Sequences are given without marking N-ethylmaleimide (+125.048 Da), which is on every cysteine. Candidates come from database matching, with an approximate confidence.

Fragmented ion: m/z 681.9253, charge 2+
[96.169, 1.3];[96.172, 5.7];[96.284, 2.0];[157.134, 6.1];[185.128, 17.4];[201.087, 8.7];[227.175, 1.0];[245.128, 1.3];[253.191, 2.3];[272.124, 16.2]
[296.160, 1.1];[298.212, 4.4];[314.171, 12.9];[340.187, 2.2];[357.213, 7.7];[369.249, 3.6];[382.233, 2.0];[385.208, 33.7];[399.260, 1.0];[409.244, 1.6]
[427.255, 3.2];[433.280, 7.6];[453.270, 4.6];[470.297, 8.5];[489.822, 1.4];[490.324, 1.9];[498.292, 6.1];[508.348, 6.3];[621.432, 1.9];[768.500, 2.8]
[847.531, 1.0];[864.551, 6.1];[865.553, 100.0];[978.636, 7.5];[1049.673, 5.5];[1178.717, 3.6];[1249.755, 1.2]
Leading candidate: IAEALPFLPLLR(+10.01)
Est. probability: 99%
PTMs: a heavy SILAC label on R12; Calculated mass: 1361.8310 Da; Explained intensity: 87%; Bond coverage: 10 of 11
Fragment matches: a2 (157.134), b2 (185.128), int AE (201.087), int LL (227.175), int PF (245.128), int AEA (272.124), b3-H2O (296.160), y2 (298.212), b3 (314.171), a4 (357.213), b4 (385.208), y7(2+) (433.280), a5 (470.297), y8(2+) (489.822), b5 (498.292), y4 (508.348), y5 (621.432), y6 (768.500), y7 (865.553), y8 (978.636), y9 (1049.673), b11 (1178.717), y11 (1249.755)

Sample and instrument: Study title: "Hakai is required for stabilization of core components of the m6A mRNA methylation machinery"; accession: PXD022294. Species of origin: Drosophila melanogaster. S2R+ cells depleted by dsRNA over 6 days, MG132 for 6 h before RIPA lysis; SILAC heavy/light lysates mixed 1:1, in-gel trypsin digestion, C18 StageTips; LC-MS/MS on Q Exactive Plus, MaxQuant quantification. The sample: strain: S2R+; material: cells; silac mix: Hakai knockdown (heavy) vs lacZ control knockdown (light), forward. Protease: trypsin. Setup: Q Exactive Plus, HCD.